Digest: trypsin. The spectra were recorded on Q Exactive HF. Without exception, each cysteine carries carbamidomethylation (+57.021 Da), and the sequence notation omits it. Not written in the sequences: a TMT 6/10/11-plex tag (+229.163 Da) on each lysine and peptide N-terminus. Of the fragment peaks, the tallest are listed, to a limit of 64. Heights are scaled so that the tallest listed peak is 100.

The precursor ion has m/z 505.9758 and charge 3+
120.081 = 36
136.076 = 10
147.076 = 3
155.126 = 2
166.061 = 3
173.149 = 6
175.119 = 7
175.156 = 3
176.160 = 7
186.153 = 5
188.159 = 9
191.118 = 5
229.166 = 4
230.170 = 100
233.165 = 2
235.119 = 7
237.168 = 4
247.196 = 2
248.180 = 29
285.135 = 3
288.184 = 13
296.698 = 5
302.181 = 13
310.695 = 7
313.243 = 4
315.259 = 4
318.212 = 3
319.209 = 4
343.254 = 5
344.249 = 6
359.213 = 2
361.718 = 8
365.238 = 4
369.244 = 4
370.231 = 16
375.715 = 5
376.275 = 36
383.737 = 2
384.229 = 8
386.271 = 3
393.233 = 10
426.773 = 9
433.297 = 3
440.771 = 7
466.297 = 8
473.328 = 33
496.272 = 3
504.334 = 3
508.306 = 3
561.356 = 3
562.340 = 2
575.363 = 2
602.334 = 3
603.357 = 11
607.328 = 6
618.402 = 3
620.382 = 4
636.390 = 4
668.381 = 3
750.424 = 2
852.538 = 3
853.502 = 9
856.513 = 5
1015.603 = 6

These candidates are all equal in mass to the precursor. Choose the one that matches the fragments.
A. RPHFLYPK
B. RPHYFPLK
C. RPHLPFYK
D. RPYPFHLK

Answer: A, RPHFLYPK. b and y ions matched: 9 for A, 4 for B, 4 for C and 2 for D.

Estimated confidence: 0.99
Explained peaks: 230.170 (tag ion) | 376.275 (y1) | 120.081 (Imm-F) | 473.328 (y2) | 302.181 (b3-NH3²⁺) | 603.357 (b3-NH3) | 136.076 (Imm-Y) | 466.297 (b2-NH3) | 384.229 (b4²⁺) | 440.771 (b5²⁺) | 310.695 (b3²⁺) | 375.715 (b4-NH3²⁺) | 237.168 (y2²⁺) | 620.382 (b3) | 636.390 (y3) | 386.271 (b1) | 750.424 (b4-NH3)